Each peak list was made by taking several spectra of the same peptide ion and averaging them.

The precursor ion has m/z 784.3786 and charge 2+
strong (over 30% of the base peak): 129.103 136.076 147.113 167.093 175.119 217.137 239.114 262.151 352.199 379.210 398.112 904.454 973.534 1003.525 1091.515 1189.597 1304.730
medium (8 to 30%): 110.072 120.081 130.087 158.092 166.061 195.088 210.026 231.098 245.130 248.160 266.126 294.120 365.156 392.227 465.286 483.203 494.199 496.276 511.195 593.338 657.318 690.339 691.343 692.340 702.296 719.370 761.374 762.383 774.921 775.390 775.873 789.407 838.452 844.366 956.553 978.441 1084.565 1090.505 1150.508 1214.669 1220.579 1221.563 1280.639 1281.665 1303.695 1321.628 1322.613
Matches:
  (fo)-HQAEAHAAIDTFTK - firm, 99%
Mods: formylation on the N-terminus | Formula: C68H102N20O23 | Calculated mass: 1566.7427 Da | Share of listed intensity explained: 20% | Backbone bonds with an ion: 10 of 13 | From protein: Transcription termination/antitermination protein NusA (nusA, P0AFF6) | Location: 348-361
Labelled peaks: {"y1": 147.113, "y2": 248.160, "y4": 496.276, "y9": 1003.525, "b1": 166.061, "b2": 294.120, "b3": 365.156, "b4": 494.199, "b6": 702.296, "b8": 844.366, "y1-H2O": 129.103, "y1-NH3": 130.087, "a2": 266.126, "prec-NH3++": 775.873, "imm(H)": 110.072, "imm(F)": 120.081}

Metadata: The sample is from Escherichia coli. Fragmented using HCD.